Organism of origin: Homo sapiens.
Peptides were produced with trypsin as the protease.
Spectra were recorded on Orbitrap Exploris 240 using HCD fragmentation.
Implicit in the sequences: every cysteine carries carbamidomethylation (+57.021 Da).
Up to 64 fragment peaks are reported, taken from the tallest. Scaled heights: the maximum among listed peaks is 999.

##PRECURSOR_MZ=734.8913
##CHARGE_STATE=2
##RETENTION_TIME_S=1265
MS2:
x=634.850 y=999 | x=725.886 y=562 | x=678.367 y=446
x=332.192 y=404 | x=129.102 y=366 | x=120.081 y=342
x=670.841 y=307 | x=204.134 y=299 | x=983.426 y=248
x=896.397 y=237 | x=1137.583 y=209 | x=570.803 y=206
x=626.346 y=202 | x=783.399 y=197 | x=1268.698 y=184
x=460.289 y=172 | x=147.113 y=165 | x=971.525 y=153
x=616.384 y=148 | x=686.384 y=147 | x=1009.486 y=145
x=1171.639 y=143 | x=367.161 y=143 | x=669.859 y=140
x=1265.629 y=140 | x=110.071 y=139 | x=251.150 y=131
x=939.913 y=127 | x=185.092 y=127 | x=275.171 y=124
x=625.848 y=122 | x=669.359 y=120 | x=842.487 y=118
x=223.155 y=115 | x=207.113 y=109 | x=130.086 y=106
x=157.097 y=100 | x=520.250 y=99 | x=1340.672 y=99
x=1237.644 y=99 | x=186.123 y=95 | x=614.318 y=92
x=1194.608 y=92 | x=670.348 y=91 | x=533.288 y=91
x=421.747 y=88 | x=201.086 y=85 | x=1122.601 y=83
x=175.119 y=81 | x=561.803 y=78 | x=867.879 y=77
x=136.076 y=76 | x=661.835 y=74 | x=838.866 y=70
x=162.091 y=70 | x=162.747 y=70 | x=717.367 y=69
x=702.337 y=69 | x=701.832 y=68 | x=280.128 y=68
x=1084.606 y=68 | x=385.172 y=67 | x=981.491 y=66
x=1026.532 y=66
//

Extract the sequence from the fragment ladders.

For precursor m/z 734.8913 and charge 2+: neutral mass 1467.768 Da.

With water plus a proton (19.018) as the starting point, the y ladder from the C-terminus reads:
y1 147.113: +128.095 = K
y2 204.134: +57.021 = G
y3 275.171: +71.037 = A
y4 332.192: +57.021 = G
y5 460.289: +128.097 = K
y7 686.384: +226.095 = tentatively E + P, order unknown
y8 842.487: +156.103 = R
y9 971.525: +129.038 = E
y10 1084.606: +113.081 = L/I
y11 1171.639: +87.033 = S
y12 1268.698: +97.059 = P
Intact peptide (MH+) less the final y ion: 200.08 = tentatively A + E, order unknown

b ladder as read from the N-terminus, with a proton (1.007) as the base:
b2 201.086: +200.079 = tentatively A + E, order unknown
b4 385.172: +184.086 = tentatively P + S, order unknown
b(n) 783.399: +398.227 = a stretch of undetermined residues
b(n) 1009.486: +226.087 = tentatively E + P, order unknown
b(n) 1137.583: +128.097 = K
b(n) 1194.608: +57.025 = G
b(n) 1265.629: +71.021 = A
From the last b ion to the whole peptide (MH+ - H2O): 185.14 = tentatively G + K, order unknown

Sequence with mass gaps: [gap 200.079]PSLER[gap 226.087]KGAGK. L = Leu or Ile.

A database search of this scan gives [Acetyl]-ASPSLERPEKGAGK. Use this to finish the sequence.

- [Acetyl]-AS: calculated 200.080, observed 200.079
- PE: calculated 226.095, observed 226.087
Total: 1467.768 Da calculated, 1467.768 Da from the precursor.

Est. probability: 99%
Fragment annotation:
129.102: y1-H2O
130.086: y1-NH3
147.113: y1
157.097: internal-SP-CO
185.092: internal-SP
186.123: y2-H2O
201.086: b2
204.134: y2
275.171: y3
280.128: b3-H2O
332.192: y4
367.161: b4-H2O
385.172: b4
421.747: y8²⁺
460.289: y5
625.848: y12-H2O²⁺
626.346: y12-NH3²⁺
634.850: y12²⁺
661.835: b13²⁺
669.359: y7-NH3
669.859: y13-NH3²⁺
678.367: y13²⁺
686.384: y7
725.886: prec-H2O²⁺
783.399: b7
842.487: y8
971.525: y9
1009.486: b9
1084.606: y10
1137.583: b10
1171.639: y11
1194.608: b11
1237.644: a12
1265.629: b12
1268.698: y12